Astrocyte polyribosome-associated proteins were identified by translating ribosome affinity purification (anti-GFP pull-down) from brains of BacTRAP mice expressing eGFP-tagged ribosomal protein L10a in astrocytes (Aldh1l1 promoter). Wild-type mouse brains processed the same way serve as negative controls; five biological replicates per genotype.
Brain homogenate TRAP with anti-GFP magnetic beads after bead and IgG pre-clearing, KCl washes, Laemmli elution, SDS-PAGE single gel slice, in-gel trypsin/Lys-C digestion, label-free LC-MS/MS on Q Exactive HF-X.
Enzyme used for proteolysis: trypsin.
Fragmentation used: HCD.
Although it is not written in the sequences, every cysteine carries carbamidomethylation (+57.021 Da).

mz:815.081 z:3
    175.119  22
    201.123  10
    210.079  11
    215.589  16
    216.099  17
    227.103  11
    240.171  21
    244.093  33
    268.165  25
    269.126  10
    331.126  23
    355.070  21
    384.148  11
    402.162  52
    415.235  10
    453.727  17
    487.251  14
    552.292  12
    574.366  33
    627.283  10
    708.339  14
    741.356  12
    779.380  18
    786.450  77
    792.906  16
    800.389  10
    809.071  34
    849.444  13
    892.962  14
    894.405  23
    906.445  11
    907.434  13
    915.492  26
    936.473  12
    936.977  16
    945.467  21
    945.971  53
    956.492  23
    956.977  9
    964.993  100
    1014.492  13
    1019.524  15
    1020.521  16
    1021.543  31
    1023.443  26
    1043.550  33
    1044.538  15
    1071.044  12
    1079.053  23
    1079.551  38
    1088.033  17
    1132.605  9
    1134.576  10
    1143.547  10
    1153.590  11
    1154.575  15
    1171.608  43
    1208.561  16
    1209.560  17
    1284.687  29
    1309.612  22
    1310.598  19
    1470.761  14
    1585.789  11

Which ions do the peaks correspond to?
175.12 = y1, 201.12 = internal SL, 216.10 = internal SQ, 227.10 = internal EP, 244.09 = internal QD, 269.13 = b3-H2O, 331.13 = internal SQD, 384.15 = b4-H2O, 402.16 = b4, 574.37 = y5, 786.45 = y7, 792.91 = y13^2+, 809.07 = prec-H2O^3+, 849.44 = y14^2+, 892.96 = y15^2+, 915.49 = y8, 936.47 = y16^2+, 936.98 = y16^2+ iso1, 956.49 = y17-NH3^2+, 964.99 = y17^2+, 1021.54 = y18^2+, 1043.55 = y9, 1079.05 = y19^2+, 1079.55 = y19^2+ iso1, 1134.58 = y20-NH3^2+, 1153.59 = y10-H2O, 1154.58 = y10-NH3, 1171.61 = y10, 1284.69 = y11, 1470.76 = y12

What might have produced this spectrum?
ASQDIGSSLNWLQQEPDGTIKR [very high, 99%]

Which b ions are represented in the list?
b4.

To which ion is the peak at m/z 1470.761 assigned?
The ion y12 gives the peak at m/z 1470.761; it corresponds to the last 12 residues (WLQQEPDGTIKR), charge 1+.

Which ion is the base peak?
m/z 964.993 is labelled y17^2+, which refers to the last 17 residues (GSSLNWLQQEPDGTIKR), charge 2+.

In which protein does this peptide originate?
Immunoglobulin kappa chain variable 9-120 (Igkv9-120, P01639), residues 47 to 68; the same sequence is also encoded elsewhere (other genes: 1).